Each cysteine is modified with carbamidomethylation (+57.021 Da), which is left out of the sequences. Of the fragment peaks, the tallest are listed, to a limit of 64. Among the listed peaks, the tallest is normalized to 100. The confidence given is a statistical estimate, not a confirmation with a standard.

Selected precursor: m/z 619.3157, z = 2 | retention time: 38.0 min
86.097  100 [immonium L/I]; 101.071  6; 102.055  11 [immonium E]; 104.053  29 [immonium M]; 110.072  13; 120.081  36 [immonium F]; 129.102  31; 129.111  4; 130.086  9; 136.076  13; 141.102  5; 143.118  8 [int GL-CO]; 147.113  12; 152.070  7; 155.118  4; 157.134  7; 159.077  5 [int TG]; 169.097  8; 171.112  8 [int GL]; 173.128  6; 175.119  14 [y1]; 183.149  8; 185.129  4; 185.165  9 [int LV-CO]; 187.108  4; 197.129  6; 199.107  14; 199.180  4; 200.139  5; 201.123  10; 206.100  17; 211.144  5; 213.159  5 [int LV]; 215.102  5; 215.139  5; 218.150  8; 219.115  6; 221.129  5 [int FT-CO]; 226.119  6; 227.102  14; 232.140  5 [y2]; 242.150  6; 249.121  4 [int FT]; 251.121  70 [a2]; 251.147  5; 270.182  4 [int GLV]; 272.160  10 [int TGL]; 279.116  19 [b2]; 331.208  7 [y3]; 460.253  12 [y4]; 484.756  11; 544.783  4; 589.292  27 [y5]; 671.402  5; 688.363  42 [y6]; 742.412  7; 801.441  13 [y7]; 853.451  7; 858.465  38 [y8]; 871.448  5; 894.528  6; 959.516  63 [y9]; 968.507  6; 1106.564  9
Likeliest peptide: MFTGLVEEVGR
Probability: 0.99
Monoisotopic mass: 1236.6173 Da; Matched intensity: 63%; Bond coverage: 9 of 10; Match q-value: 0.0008; Protein: Riboflavin synthase (ribE, E6MEE3); Position in protein: 1-11; Organism: Pseudoramibacter alactolyticus; Measured neutral mass: 1236.617 Da

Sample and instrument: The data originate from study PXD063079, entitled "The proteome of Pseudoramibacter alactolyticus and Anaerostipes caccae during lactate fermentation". The study's record names Anaerostipes caccae and Pseudoramibacter alactolyticus. Proteomics of the chain-elongating bacteria Pseudoramibacter alactolyticus and Anaerostipes caccae grown on lactate with added acetate. For P. alactolyticus, the effect of leaving out acetate on the soluble proteome was also tested by comparing cultures grown on lactate with and without acetate. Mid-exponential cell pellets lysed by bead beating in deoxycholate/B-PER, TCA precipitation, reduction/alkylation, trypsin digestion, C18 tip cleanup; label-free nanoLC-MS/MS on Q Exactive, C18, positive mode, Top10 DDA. Conditions of this sample: material: cells; time: mid-exponential phase. Protein cleavage by trypsin. The instrument was Q Exactive, and the fragmentation method was HCD.